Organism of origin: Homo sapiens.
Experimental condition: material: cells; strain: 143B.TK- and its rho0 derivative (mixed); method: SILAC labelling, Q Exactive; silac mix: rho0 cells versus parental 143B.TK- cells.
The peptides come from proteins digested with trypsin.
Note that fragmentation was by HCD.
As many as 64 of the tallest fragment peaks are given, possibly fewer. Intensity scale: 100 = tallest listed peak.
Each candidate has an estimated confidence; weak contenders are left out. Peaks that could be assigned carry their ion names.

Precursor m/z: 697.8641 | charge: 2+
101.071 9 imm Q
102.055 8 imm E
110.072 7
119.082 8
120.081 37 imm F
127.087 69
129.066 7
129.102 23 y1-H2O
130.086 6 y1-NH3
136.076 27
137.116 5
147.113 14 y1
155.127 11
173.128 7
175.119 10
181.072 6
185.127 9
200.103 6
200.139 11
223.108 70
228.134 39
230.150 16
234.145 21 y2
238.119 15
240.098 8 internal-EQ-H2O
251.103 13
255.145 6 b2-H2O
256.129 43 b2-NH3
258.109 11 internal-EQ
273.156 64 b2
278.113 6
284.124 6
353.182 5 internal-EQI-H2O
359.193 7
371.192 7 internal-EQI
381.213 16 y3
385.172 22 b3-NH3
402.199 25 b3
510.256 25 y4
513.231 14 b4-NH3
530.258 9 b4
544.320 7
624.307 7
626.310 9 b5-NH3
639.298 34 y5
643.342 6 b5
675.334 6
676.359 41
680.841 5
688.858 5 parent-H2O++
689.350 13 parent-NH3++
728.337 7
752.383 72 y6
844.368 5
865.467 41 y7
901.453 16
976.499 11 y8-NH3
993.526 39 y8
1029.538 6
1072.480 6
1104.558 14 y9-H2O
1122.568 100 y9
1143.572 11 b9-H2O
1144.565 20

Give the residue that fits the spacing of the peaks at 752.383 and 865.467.
The residue mass of leucine or isoleucine (L/I) is 113.084, which matches the gap of 113.084.

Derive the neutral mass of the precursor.
By the relation M = (m/z − 1.00728) × 2, M is 1393.714 Da.

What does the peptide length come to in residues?
It has 11 residues.

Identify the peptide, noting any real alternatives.
(+43.01)-TKEQILEEFSK
Reliability: 0.98

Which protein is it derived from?
Heterogeneous nuclear ribonucleoprotein Q (SYNCRIP, O60506), residues 255 to 265.